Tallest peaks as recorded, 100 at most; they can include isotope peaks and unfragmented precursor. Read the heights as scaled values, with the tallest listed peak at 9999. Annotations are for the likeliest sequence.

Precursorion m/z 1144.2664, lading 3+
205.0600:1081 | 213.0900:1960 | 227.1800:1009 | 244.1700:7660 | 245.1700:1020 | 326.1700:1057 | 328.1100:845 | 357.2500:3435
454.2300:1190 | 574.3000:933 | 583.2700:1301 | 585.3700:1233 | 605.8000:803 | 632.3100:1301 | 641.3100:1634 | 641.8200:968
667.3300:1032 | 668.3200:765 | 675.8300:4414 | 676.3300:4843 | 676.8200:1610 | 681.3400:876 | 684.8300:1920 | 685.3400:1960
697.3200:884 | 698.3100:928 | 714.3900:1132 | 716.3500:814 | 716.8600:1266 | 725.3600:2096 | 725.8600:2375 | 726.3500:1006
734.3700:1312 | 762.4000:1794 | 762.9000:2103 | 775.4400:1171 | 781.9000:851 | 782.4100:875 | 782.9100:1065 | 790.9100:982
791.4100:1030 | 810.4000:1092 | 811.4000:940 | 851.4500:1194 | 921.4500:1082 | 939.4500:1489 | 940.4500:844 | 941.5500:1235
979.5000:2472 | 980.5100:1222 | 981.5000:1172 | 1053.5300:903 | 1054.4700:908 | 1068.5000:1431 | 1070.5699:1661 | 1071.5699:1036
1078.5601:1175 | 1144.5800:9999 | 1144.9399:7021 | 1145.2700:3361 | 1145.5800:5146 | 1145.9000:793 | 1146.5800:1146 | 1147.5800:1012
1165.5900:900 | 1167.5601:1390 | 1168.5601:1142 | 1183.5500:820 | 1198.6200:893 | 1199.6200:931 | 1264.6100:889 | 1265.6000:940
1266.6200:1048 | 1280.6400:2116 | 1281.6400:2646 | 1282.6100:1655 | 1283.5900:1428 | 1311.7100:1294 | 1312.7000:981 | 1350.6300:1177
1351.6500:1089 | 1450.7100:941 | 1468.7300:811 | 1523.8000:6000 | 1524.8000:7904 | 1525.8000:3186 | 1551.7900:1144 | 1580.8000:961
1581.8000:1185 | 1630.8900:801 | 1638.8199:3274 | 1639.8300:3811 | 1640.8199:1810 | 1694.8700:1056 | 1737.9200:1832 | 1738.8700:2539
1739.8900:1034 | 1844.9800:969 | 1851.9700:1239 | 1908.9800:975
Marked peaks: {"1524.8000": "y13+ 13C", "244.1700": "y2+", "1523.8000": "y13+", "676.3300": "b14-NH3++", "675.8300": "b14-H2O++", "1639.8300": "y14+ 13C", "357.2500": "y3+", "1638.8199": "y14+", "1525.8000": "y13+ 13C2", "1281.6400": "b13+", "979.5000": "b9+", "725.8600": "b15-NH3++", "762.9000": "y13++ 13C", "725.3600": "b15-H2O++", "684.8300": "b14++", "1737.9200": "y15+", "1640.8199": "y14+ 13C2", "762.4000": "y13++", "1070.5699": "y9+", "641.3100": "b13++", "734.3700": "b15++", "583.2700": "PDLQE internal", "632.3100": "b13-H2O++", "1311.7100": "y11+", "941.5500": "y8+", "585.3700": "y5+", "980.5100": "b9+ 13C", "851.4500": "b8+", "454.2300": "PDLQ internal", "1581.8000": "b16+ 13C", "1350.6300": "b14-H2O+", "714.3900": "y6+", "1351.6500": "b14-NH3+", "326.1700": "PDL internal", "1071.5699": "y9+ 13C", "791.4100": "b16++ 13C", "790.9100": "b16++", "1580.8000": "b16+", "1450.7100": "b15-NH3+", "1199.6200": "y10+ 13C", "1053.5300": "y9-NH3+", "1198.6200": "y10+", "1264.6100": "b13-NH3+", "697.3200": "PDLQEN internal", "781.9000": "b16-H2O++", "605.8000": "b12++"}
Best candidate: GM[Oxidation]PLLHSVQSSGASVLIVDPDLQENLEEVLPK
Assignment confidence: 99%
Chemical formula: C150H248N38O51S | Monoisotopic mass: 3429.7701 Da | Mass error: +2.1 ppm | Share of listed intensity explained: 53% | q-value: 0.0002 | Precursor neutral mass: 3429.777 Da

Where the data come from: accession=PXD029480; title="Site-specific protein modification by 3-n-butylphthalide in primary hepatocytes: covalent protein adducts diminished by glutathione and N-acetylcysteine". The biological source of the sample is Rattus norvegicus. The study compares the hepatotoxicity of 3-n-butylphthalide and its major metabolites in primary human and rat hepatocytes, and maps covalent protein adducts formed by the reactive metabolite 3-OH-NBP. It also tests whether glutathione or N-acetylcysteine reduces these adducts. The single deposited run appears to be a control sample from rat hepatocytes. The digest was prepared with trypsin. Instrument for these spectra: Q Exactive HF-X.